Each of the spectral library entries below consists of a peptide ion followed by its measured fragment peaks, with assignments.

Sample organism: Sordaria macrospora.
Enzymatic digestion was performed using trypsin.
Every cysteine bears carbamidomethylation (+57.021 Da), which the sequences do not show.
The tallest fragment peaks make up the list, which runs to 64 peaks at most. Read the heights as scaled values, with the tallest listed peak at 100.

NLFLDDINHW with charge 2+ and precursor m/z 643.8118
110.071=11 = Imm-H
120.081=36 = Imm-F
141.102=3
155.118=11
156.077=2
159.091=4 = Imm-W
183.113=17
188.071=1
200.139=100 = a2
201.123=1
211.107=2 = b2-NH3
224.113=1 = int. NH-CO
228.134=30 = b2
233.165=12 = int. LF-CO
235.082=2
252.109=7 = int. NH
261.159=6 = int. LF
316.165=6
324.144=3 = y2-H2O
330.180=2
342.156=23 = y2
344.145=3 = int. LDD
357.191=4 = b3-H2O
358.177=5 = b3-NH3
365.192=2 = int. INH
375.202=27 = b3
376.186=1 = int. FLD
404.134=1
422.144=2
439.172=5 = y3-NH3
456.199=12 = y3
480.222=1 = int. DINH
491.214=3 = int. FLDD
552.257=4 = y4-NH3
567.252=4
569.283=6 = y4
595.246=6
604.299=1
657.362=1
663.310=1
667.285=2 = y5-NH3
680.336=4
684.309=10 = y5
708.327=7
718.336=1 = b6
726.345=1
744.393=2
764.301=1
781.331=3 = y6-H2O
782.298=5
799.336=22 = y6
810.376=1
811.408=1
827.403=6
855.398=8
873.408=1
894.409=3 = y7-H2O
895.389=5 = y7-NH3
912.423=29 = y7
1024.443=1
1041.469=2 = y8-H2O
1042.473=7
1059.486=32 = y8
1182.542=4
Assignment confidence: firm

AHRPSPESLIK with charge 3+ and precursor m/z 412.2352
86.094=100 = Imm-L/I
110.072=10 = Imm-H
129.102=48 = y1-H2O
130.086=53 = y1-NH3
136.076=2
136.087=3
147.113=58 = y1
157.097=3
157.134=2
166.061=4
173.128=3 = int. SL-CO
181.109=8 = a2
183.105=2 = b3²⁺
192.077=9
197.172=2
201.124=2 = int. SL
209.103=21 = b2
225.633=6
260.197=17 = y2
261.150=3
275.148=7 = b5²⁺
294.168=2 = int. HR
301.791=3
314.136=5 = int. SPE
343.708=7 = y6²⁺
365.205=10 = b3
374.197=2
387.188=3
388.555=31 = y10³⁺
396.194=13
409.206=2
422.706=29 = b8-H2O²⁺
423.202=3 = b8-NH3²⁺
427.218=3 = int. PESL
431.711=39 = b8²⁺
438.738=3
443.733=3
452.736=6
460.312=11 = y4
474.255=5
479.250=10 = b9-H2O²⁺
513.801=18 = y9²⁺
521.295=3 = a5
531.279=9 = b5-H2O
540.299=2 = int. PESLI
549.288=14 = b5
582.328=16 = y10²⁺
589.357=5 = y5
654.321=6
686.406=18 = y6
691.369=6
739.401=2
767.403=6
773.372=3
775.380=24 = b7
791.380=5
844.401=30 = b8-H2O
862.420=31 = b8
870.491=3 = y8
876.468=3
904.457=10
947.507=19 = a9
948.495=2
975.499=42 = b9
Assignment confidence: firm